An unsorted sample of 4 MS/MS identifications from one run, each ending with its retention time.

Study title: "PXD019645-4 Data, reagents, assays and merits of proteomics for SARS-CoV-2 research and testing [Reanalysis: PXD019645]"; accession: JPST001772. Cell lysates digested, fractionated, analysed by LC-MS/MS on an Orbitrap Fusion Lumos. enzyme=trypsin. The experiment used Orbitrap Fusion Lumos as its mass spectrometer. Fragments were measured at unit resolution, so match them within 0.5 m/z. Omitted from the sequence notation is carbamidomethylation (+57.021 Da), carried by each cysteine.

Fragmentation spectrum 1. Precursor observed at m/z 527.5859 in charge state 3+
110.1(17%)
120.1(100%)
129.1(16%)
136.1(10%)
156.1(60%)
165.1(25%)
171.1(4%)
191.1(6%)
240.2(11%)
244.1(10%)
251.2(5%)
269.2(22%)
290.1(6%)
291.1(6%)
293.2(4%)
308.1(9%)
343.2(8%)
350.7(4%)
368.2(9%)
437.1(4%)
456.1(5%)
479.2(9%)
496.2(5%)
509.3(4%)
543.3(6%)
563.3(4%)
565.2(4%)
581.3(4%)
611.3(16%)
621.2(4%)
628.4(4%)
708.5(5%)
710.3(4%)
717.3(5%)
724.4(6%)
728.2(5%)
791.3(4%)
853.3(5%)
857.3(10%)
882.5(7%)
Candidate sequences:
1. FCEKYELDQVLH: 0.99
Fragment annotation: 110.1 (Imm-H), 120.1 (Imm-F), 136.1 (Imm-Y), 156.1 (y1+), 251.2 (y2-H2O+), 269.2 (y2+), 290.1 (b2-H2O+), 308.1 (b2+), 368.2 (y3+), 437.1 (b3+), 479.2 (y4-NH3+), 496.2 (y4+), 509.3 (y8++), 543.3 (b8++), 565.2 (b4+), 611.3 (y5+), 710.3 (b5-H2O+), 717.3 (y11++), 724.4 (y6+), 728.2 (b5+), 853.3 (y7+), 857.3 (b6+)
RT (min): 10.0

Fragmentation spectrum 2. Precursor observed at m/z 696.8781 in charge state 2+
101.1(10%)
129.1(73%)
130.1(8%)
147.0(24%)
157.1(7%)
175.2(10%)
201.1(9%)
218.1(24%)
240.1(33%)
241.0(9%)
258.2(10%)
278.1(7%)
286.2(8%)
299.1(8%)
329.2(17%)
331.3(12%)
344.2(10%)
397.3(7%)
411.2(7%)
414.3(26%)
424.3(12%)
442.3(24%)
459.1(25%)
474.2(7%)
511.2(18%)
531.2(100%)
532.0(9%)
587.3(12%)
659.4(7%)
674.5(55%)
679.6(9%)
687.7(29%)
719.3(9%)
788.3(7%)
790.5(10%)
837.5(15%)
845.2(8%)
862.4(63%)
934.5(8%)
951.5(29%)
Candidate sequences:
1. KEAINYSQQLAK: 0.99
Fragment annotation: 101.1 (a1+), 129.1 (y1-H2O+), 147.0 (y1+), 201.1 (y2-NH3+), 218.1 (y2+), 240.1 (b2-H2O+), 258.2 (b2+), 329.2 (b3+), 331.3 (y3+), 414.3 (a4+), 424.3 (b4-H2O+), 442.3 (b4+), 459.1 (y4+), 587.3 (y5+), 674.5 (y6+), 687.7 (parent-H2O++), 719.3 (b6+), 788.3 (b7-H2O+), 837.5 (y7+), 934.5 (b8+), 951.5 (y8+)
RT (min): 5.3

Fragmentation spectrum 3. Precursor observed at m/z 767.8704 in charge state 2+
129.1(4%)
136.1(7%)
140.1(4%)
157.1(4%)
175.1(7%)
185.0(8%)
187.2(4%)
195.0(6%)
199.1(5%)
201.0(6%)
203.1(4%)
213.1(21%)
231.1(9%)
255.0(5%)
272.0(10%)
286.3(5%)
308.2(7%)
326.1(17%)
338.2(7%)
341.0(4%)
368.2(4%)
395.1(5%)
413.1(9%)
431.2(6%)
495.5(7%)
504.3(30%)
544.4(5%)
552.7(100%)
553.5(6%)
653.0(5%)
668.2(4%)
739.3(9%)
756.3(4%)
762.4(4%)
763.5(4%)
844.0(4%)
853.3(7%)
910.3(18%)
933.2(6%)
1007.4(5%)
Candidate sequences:
1. ETLSPPGNGCAIYR: 0.99
Fragment annotation: 136.1 (Imm-Y), 157.1 (y1-H2O+), 175.1 (y1+), 203.1 (a2+), 213.1 (b2-H2O+), 231.1 (b2+), 326.1 (b3-H2O+), 338.2 (y2+), 413.1 (b4-H2O+), 431.2 (b4+), 504.3 (y9++ or y4-H2O+), 552.7 (y10++), 653.0 (y12++), 739.3 (y6+), 910.3 (y8+), 1007.4 (y9+)
RT (min): 8.5

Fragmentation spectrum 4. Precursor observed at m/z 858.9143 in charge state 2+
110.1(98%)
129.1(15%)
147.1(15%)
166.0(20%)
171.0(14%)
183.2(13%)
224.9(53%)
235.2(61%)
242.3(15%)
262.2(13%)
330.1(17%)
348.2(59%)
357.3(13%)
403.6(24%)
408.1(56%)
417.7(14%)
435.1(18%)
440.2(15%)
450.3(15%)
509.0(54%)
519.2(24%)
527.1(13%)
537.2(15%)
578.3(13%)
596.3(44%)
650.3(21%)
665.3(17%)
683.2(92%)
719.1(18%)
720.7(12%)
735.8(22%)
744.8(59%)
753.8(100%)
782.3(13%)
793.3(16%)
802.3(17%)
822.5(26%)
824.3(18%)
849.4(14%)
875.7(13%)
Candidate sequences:
1. LPHSQSSPTVSSTCTK: 0.99
Fragment annotation: 110.1 (Imm-H), 129.1 (y1-H2O+), 147.1 (y1+), 183.2 (a2+), 330.1 (b3-H2O+), 348.2 (b3+), 408.1 (y3+), 417.7 (b8++), 435.1 (b4+), 596.3 (y5+), 650.3 (b6+), 683.2 (y6+), 753.8 (y14++), 782.3 (y7+), 802.3 (y15++)
RT (min): 3.9